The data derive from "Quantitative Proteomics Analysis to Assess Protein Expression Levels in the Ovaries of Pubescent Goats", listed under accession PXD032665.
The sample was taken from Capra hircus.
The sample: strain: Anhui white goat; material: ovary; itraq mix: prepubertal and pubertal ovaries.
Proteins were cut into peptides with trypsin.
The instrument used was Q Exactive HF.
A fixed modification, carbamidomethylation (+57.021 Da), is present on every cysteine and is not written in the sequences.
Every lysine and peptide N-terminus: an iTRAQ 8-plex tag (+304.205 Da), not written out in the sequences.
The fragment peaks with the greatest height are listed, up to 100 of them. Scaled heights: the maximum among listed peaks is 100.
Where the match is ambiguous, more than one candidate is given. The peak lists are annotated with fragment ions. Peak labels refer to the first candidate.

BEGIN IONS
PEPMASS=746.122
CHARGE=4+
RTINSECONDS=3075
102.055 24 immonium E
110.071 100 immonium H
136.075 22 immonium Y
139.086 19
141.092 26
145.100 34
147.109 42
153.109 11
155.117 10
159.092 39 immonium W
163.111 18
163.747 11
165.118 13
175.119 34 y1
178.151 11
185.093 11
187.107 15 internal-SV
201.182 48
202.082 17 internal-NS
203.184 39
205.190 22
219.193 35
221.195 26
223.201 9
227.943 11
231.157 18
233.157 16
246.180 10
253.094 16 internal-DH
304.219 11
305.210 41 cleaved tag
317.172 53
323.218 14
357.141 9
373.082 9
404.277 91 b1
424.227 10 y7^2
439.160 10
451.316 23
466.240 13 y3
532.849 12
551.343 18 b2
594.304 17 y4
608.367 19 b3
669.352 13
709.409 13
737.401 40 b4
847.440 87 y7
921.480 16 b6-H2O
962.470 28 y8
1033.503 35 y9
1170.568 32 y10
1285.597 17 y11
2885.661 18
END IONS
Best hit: VFGETTNSLSVAWDHADGPVQQYR
Certainty: 0.99
Close rivals: n/a
Backbone bonds with an ion: 12 of 23 | Neutral mass: 2980.459 Da